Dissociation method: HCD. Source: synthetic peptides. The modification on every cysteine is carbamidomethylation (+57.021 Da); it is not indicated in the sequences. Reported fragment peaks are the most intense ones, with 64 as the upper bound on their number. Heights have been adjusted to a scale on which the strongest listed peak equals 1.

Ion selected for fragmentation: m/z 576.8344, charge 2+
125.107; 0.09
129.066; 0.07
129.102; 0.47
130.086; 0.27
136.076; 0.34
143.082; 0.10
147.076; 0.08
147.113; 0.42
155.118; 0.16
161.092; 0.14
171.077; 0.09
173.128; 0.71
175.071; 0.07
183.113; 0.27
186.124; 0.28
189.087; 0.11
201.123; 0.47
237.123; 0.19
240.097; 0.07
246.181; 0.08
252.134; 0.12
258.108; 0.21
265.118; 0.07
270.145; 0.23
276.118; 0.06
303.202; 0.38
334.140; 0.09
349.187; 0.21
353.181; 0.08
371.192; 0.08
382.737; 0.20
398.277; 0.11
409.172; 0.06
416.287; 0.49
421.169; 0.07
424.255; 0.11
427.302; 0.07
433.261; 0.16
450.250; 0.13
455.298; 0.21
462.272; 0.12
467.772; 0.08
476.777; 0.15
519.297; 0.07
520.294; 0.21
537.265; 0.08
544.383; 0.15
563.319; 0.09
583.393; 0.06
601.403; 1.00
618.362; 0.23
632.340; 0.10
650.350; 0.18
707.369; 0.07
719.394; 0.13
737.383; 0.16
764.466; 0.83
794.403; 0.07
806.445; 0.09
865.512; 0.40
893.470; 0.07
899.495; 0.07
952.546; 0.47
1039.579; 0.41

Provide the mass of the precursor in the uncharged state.
The neutral mass is 1151.654 Da, from (m/z − 1.00728) × 2.

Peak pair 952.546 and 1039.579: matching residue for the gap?
Observed difference: 87.033. Matching residue: serine (S). Residue mass: 87.032.

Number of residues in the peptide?
It contains 11 residues.

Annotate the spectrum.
[(147.11, "y1"), (246.18, "y2"), (303.20, "y3"), (416.29, "y4"), (544.38, "y5"), (601.40, "y6"), (764.47, "y7"), (382.74, "y7++"), (865.51, "y8"), (433.26, "y8++"), (952.55, "y9"), (476.78, "y9++"), (1039.58, "y10"), (520.29, "y10++"), (201.12, "b2"), (737.38, "b7"), (129.10, "y1-H2O"), (130.09, "y1-NH3"), (398.28, "y4-H2O"), (424.26, "y8-H2O++"), (467.77, "y9-H2O++"), (183.11, "b2-H2O"), (270.15, "b3-H2O"), (371.19, "b4-H2O"), (173.13, "a2"), (147.08, "int SS-CO"), (161.09, "int ST-CO"), (171.08, "int ST-H2O"), (175.07, "int SS"), (186.12, "int GK"), (189.09, "int ST"), (237.12, "int TY-CO"), (258.11, "int SST-H2O"), (265.12, "int TY"), (276.12, "int SST"), (349.19, "int YGK"), (409.17, "int STYG"), (462.27, "int YGKI"), (136.08, "Y immonium")]

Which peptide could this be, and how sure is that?
1. LSSTYGKIGVK: very high

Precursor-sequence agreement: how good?
Referenced to the computed m/z of 576.8348, the error is -0.7 ppm.

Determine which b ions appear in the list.
b2 and b7.